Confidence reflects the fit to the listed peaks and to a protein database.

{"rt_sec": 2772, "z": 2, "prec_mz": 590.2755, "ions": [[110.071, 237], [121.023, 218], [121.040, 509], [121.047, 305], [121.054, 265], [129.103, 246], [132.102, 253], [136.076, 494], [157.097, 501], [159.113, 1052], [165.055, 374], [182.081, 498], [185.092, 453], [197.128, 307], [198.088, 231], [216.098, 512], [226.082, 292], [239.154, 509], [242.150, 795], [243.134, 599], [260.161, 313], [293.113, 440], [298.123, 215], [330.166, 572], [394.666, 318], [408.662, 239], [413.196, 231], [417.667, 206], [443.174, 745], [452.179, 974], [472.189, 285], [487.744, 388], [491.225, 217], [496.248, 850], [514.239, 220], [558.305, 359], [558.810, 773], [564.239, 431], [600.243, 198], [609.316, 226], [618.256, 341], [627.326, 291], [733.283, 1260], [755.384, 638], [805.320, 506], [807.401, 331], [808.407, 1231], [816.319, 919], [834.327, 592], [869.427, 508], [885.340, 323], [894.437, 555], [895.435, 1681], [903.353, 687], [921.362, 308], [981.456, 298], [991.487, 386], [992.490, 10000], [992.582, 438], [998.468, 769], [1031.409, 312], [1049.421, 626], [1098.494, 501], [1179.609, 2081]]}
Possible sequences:
- FQHTLQNEY: 90%
Molecular formula: C53H74N14O17 | Calculated mass: 1178.5356 Da | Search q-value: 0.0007 | Source protein: Retinoblastoma-associated protein (RB1, P06400) | Protein positions: 684-692 | Species: Homo sapiens | Observed mass: 1178.536 Da | Order not fixed by the main ion series: F1-H3
Identified fragments: b8 at 998.468 | b6 at 755.384 | b7 at 869.427 | y1 at 182.081 | immonium Y at 136.076 | y2-H2O at 293.113 | b5 at 627.326 | immonium H at 110.071 | b3 at 413.196 | b5-H2O at 609.316 | b4 at 514.239 | b8-NH3++ at 491.225
Likely interfering peptide: SPMSSQDTSQL, charge 2, m/z 590.76; its peaks: y1 at 132.102 | b2 at 185.092 | y2 at 260.161 | b6 at 618.256 | b7 at 733.283 | b8 at 834.327 | b9 at 921.362 | b10 at 1049.421

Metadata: Organism(s): Homo sapiens. The sample: material: primary tumor tissue (colon); clinical group: colorectal adenocarcinoma; extract: HLA class I peptides (W6/32 immunoprecipitation). The workflow contained no protease digestion step. Recorded on Orbitrap Ascend.